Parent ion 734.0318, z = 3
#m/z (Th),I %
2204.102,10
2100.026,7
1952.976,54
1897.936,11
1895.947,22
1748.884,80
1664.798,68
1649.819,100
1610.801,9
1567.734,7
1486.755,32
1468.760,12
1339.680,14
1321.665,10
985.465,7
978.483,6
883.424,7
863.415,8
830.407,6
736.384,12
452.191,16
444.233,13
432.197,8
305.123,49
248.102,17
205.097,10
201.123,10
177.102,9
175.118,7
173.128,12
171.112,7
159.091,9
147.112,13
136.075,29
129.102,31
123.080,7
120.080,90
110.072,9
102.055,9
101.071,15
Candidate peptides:
1. (+43.01)-GFGFVYFQSHDAADKAAVVK | 0.35
Observed mass: 2199.074 Da
Peaks accounted for:
immonium Q: 101.071
immonium H: 110.072
immonium F: 120.080
y1-H2O: 129.102
immonium Y: 136.075
y1: 147.112
int. AV: 171.112
y3^2: 173.128
int. FG-CO: 177.102
int. FG: 205.097
b2: 248.102
b3: 305.123
b4: 452.191
y13: 1339.680
y14: 1486.755
y15: 1649.819
y16: 1748.884
y17: 1895.947
y18: 1952.976
y19: 2100.026

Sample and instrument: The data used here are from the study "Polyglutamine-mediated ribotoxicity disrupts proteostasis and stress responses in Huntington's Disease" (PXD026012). The study covers Homo sapiens and Mus musculus. Cleaved with trypsin. Charge deconvolution was applied to those fragments whose charge was readable.